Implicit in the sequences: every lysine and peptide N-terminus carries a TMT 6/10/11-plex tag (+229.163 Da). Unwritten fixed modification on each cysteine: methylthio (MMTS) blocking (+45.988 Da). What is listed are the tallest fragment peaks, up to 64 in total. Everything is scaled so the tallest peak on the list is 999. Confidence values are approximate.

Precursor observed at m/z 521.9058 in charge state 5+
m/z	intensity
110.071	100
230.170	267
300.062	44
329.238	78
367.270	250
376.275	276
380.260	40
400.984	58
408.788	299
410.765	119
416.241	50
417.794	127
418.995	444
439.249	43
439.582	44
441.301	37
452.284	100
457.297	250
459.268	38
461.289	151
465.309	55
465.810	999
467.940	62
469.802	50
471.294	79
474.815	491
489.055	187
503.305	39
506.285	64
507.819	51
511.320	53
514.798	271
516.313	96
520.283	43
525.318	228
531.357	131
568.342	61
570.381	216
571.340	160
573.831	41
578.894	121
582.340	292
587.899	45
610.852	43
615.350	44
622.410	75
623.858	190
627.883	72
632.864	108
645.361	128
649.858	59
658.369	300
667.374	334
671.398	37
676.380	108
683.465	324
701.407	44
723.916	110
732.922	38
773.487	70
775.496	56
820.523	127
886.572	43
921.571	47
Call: VQLLHTQNTSLINT[+79.9663]KK, leaning; else VQLLHTQNTS[+79.9663]LINTKK, doubtful
The peaks do not settle the modification site.
Assignments, taking the likeliest candidate: 110.07 -> Imm-H; 230.17 -> intact tag; 329.24 -> b1; 367.27 -> y2++; 376.28 -> y1; 408.79 -> y3-H3PO4++; 410.77 -> b5++; 452.28 -> b6-H2O++; 457.30 -> b2; 461.29 -> b6++; 465.81 -> y4-H3PO4++; 506.29 -> y4-NH3++; 514.80 -> y4++; 516.31 -> b7-H2O++; 525.32 -> b7++; 570.38 -> b3; 571.34 -> y5++; 573.83 -> b8-NH3++; 578.89 -> y6-H3PO4++; 582.34 -> b8++; 622.41 -> y7-H3PO4++; 623.86 -> b9-H2O++; 627.88 -> y6++; 632.86 -> b9++; 667.37 -> b10-H2O++; 671.40 -> y7++; 676.38 -> b10++; 683.47 -> b4; 723.92 -> b11-H2O++; 732.92 -> b11++; 820.52 -> b5; 921.57 -> b6

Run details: The biological material was derived from Mus musculus. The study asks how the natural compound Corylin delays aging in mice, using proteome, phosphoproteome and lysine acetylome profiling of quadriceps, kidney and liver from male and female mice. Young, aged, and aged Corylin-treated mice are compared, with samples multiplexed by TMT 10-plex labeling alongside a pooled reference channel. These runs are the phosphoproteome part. Experimental condition: strain: C57BL/6J; material: quadriceps muscle; extract: TiO2 phosphopeptide enrichment (acetyl-lysine flow-through); sex: female; mixed groups: young, aged, aged + Corylin, pooled reference. Proteins were subjected to digestion with trypsin. These spectra were measured on Orbitrap Fusion Lumos.